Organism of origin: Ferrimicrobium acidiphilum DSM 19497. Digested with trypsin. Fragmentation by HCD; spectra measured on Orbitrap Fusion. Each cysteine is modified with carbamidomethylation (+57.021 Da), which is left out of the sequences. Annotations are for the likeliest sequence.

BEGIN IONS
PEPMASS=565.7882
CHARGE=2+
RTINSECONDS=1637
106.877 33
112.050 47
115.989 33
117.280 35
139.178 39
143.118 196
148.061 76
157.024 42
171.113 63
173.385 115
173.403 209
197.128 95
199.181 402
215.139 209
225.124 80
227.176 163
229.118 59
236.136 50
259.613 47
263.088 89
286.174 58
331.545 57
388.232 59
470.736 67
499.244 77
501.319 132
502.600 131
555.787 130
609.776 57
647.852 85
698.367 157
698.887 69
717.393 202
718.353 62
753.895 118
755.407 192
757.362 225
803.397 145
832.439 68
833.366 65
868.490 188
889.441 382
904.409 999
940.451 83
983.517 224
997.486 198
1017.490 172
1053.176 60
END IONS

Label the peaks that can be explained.
148.06 y1 +E; 263.09 y2 +D; 833.37 y7; 904.41 y8 +A; 1017.49 y9 +L; 227.18 b2 +LL; 755.41 b7; 868.49 b8 +L; 983.52 b9 +D; 199.18 a2

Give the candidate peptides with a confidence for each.
LLADRGELDE, probability 99%